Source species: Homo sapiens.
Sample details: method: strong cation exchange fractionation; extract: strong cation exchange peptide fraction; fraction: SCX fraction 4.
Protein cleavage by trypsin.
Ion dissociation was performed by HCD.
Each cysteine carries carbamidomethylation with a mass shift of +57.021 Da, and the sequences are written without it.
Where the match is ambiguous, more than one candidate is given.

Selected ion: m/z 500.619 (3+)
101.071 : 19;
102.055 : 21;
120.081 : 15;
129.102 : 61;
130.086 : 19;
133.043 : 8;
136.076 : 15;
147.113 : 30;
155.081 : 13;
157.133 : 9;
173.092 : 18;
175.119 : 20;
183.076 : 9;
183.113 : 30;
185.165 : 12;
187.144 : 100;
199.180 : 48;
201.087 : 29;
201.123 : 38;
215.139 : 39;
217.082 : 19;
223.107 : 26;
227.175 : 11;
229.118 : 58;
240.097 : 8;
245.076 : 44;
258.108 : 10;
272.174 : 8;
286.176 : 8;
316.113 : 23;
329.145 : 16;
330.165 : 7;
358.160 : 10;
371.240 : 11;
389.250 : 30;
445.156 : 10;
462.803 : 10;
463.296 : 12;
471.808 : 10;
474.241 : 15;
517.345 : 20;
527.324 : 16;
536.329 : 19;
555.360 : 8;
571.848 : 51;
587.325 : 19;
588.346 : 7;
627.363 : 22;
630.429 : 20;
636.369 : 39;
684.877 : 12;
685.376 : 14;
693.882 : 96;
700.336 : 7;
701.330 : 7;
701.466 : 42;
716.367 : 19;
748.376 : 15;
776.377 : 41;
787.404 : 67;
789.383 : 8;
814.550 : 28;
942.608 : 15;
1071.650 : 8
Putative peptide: LDEAEQIALKGGKK (toss-up) or LDEAEQLALKGGKK (toss-up)
Fragment annotation for the first candidate: {"101.071": "Q immonium", "102.055": "E immonium", "129.102": "y1-H2O", "130.086": "y1-NH3", "147.113": "y1", "173.092": "internal-EA-CO", "183.076": "internal-EA-H2O", "201.087": "internal-EA", "201.123": "a2", "217.082": "internal-DE-CO", "229.118": "b2", "240.097": "internal-EQ-H2O", "245.076": "internal-DE", "258.108": "internal-EQ", "316.113": "internal-DEA", "329.145": "internal-AEQ", "330.165": "a3", "358.160": "b3", "371.240": "y4-H2O", "389.250": "y4", "445.156": "internal-DEAE", "463.296": "y9-NH3++", "471.808": "y9++", "517.345": "y5", "527.324": "y10-H2O++", "536.329": "y10++", "571.848": "y11++", "627.363": "y12-H2O++", "630.429": "y6", "636.369": "y12++", "684.877": "y13-H2O++", "685.376": "y13-NH3++", "693.882": "y13++", "701.466": "y7", "814.550": "y8", "942.608": "y9", "1071.650": "y10"}